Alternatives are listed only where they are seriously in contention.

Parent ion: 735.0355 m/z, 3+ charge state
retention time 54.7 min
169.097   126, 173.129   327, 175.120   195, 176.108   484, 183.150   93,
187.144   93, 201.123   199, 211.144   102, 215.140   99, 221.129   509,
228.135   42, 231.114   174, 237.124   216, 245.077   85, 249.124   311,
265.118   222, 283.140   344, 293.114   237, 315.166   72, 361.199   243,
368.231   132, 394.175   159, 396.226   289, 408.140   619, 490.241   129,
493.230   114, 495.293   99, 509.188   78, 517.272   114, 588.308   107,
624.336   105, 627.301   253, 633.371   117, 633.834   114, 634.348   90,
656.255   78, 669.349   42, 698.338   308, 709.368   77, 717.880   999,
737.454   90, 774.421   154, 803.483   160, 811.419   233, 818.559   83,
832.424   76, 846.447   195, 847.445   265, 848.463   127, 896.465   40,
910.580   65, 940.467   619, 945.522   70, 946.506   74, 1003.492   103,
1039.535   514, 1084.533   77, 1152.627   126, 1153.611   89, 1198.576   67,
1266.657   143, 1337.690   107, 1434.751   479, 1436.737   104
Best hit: FTYEDIPANLVELAHEWR, toss-up; FTYEDIPANLVEIAHEWR, toss-up
I/L variants: identical fragment masses.
Precursor neutral mass: 2202.085 Da
Fragment assignments under the best match:
169.097,PA internal
175.120,y1
183.150,IP-CO internal
211.144,IP internal
221.129,a2
228.135,NL internal
231.114,b2-H2O
237.124,TY-CO internal
245.077,ED internal
249.124,b2
265.118,TY internal
283.140,PAN internal
293.114,YE internal
361.199,y2
394.175,b3-H2O
396.226,IPAN internal
408.140,YED internal
490.241,y3
495.293,PANLV internal
509.188,TYED internal
624.336,PANLVE internal
627.301,y4
633.834,y10++
656.255,b5
669.349,y11++
698.338,y5
709.368,y12-NH3++
717.880,y12++
774.421,y13++
811.419,y6
940.467,y7
1039.535,y8
1152.627,y9
1266.657,y10
1337.690,y11
1434.751,y12

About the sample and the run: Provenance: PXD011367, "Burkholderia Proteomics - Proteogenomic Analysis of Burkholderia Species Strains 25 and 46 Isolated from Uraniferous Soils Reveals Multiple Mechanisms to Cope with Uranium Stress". Species sampled: Burkholderia sp. H5.7(2011). The enzyme used for digestion was trypsin. The measurements were made on Q Exactive.